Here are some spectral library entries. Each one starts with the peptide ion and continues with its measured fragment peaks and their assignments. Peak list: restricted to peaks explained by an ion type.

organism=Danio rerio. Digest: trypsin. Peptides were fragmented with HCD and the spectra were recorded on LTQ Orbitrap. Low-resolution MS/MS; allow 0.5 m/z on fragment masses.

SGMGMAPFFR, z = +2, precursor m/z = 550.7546
145.0, 5 "b2+"; 175.1, 8 "y1+"; 276.2, 5 "b3+"; 333.1, 10 "b4+"
446.2, 9 "b5-H2O+"; 469.2, 5 "y3+"; 542.0, 10 "precursor-H2O++"; 566.2, 70 "y4+"
567.3, 18 "y4+ isotope"; 619.3, 3 "y5-H2O+"; 620.3, 4 "y5-NH3+"; 637.3, 56 "y5+"
638.3, 18 "y5+ isotope"; 768.3, 23 "y6+"; 769.3, 9 "y6+ isotope"; 825.4, 100 "y7+"
826.4, 50 "y7+ isotope"; 956.5, 6 "y8+"
Probability: 0.99

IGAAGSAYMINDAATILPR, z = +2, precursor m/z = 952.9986
171.1, 19 "b2+"; 242.2, 41 "b3+"; 272.2, 51 "y2+"; 385.2, 48 "y3+"
386.2, 14 "y3+ isotope"; 439.2, 22 "b6-H2O+"; 457.3, 9 "b6+"; 498.5, 10 "y4+"
500.2, 14 "a7+"; 510.2, 13 "b7-H2O+"; 528.3, 11 "b7+"; 670.4, 19 "y6+"
671.4, 10 "y6+ isotope"; 673.3, 16 "b8-H2O+"; 691.3, 20 "b8+"; 741.4, 41 "y7+"
742.5, 17 "y7+ isotope"; 804.4, 13 "b9-H2O+"; 822.4, 17 "b9+"; 856.4, 28 "y8+"
857.5, 18 "y8+ isotope"; 935.5, 15 "b10+"; 970.6, 95 "y9+"; 1083.6, 87 "y10+"
1214.6, 100 "y11+"; 1215.6, 85 "y11+ isotope"; 1377.6, 91 "y12+"; 1448.7, 40 "y13+"
1449.8, 46 "y13+ isotope"; 1535.8, 17 "y14+"; 1592.7, 25 "y15+"
Probability: 0.99